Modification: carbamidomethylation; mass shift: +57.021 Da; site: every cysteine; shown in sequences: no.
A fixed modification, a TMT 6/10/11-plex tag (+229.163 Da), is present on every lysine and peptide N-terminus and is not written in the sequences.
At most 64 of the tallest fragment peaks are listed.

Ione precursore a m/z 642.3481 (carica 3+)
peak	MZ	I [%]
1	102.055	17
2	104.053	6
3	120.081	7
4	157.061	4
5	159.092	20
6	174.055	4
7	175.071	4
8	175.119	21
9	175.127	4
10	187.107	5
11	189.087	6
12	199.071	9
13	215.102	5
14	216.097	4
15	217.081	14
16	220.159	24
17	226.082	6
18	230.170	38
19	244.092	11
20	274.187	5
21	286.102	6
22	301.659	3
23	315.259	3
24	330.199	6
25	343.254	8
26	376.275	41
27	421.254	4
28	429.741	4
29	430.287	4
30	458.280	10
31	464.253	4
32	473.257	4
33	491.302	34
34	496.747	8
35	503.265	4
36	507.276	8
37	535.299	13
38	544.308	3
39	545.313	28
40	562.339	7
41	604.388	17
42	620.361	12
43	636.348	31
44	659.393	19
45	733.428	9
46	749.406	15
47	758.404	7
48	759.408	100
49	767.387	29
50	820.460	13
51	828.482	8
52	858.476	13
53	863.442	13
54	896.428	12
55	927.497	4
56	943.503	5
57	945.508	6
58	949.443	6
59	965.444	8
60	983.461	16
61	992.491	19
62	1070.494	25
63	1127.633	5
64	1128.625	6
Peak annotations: 102.055 = immonium E; 230.170 = whole tag; 376.275 = y1; 491.302 = y2; 507.276 = b2; 604.388 = y3; 620.361 = b3; 636.348 = p-18^3; 733.428 = y4; 749.406 = b4; 820.460 = y5; 863.442 = b5; 992.491 = b6
Plausible peptides: {"YNIENELSELDK": "very high, 99%"}
Modified residues: only the fixed ones
Precursor error: +1.5 ppm
Cleavages seen: 10 of 11
Protein's organism: Oceanidesulfovibrio marinus
Order not shown by the fragments: Y1-N2

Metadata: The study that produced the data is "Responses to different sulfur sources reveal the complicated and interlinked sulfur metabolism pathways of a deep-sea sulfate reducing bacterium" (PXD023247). The sample analysed here came from Oceanidesulfovibrio marinus. Sample details: run type: fraction series; strain: CS1; material: cells. The peptides result from digestion with trypsin. The spectra come from Q Exactive Plus, and fragmentation was by HCD.